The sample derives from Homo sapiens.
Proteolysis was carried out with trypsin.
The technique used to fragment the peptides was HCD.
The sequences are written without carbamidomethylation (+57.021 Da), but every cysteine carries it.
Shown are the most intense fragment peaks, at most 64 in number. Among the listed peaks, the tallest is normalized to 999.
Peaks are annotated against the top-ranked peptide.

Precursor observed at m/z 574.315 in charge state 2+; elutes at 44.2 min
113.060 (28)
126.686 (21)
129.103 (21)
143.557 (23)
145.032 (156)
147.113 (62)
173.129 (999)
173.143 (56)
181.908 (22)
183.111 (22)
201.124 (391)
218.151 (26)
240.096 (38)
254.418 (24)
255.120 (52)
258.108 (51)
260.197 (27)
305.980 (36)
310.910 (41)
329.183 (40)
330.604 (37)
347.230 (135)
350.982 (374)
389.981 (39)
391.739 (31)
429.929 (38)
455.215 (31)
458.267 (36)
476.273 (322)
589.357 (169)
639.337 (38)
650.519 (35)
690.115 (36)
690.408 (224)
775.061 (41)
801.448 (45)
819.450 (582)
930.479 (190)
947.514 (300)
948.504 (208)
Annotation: a2 173.129, y7 819.450, b2 201.124, y4 476.273, y8 947.514, y6 690.408, y8-17 930.479, y5 589.357, y3 347.230, y1 147.113, internal-QE 258.108, b3 329.183, y4-18 458.267, y2 260.197, b2-18 183.111, y1-18 129.103
Call: SLQETIQ(deam)SLK
Certainty: 99%
Other contenders: nothing close
Modified residues: deamidation on Q7
Monoisotopic mass: 1146.6132 Da
Protein's organism: Homo sapiens
Neutral mass: 1146.615 Da